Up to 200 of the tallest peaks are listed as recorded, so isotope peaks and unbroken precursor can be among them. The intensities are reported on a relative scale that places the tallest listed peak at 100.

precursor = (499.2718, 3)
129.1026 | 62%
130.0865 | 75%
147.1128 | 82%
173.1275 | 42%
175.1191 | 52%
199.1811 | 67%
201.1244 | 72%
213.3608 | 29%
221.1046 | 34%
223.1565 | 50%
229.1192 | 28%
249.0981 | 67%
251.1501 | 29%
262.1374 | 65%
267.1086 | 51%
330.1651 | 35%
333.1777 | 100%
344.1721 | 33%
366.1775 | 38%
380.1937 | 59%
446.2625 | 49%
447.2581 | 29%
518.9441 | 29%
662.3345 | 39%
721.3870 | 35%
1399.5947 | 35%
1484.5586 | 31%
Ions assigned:
| m/z | ion |
|---|---|
| 147.1128 | y1 |
| 262.1374 | y2 |
| 333.1777 | y3 |
| 446.2625 | y4 |
| 662.3345 | y6 |
| 721.3870 | b6 |
| 129.1026 | y1-H2O |
| 130.0865 | y1-NH3 |
| 199.1811 | a2 |
| 330.1651 | int. DIT |
| 366.1775 | int. HLD |
| 380.1937 | int. LEH |
First choice: ILEHLDITDIADK
ID confidence: 99%
Formula: C66H110N16O23 | Precursor error: +0.4 ppm | Bond coverage: 6 of 12 | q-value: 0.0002 | From protein: Arginine--tRNA ligase (argS, B4ETN5) | Neutral mass: 1494.794 Da | Order taken from the database: I1-D6, T8-D9

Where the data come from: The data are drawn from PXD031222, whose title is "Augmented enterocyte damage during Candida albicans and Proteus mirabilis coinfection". The study covers Candida albicans and Proteus mirabilis HI4320. Sample details: strain: HI4320; medium: KBM cell culture medium; treatment: none (unconditioned medium); time: 5 h. Protease used: trypsin. Measured on Q Exactive HF.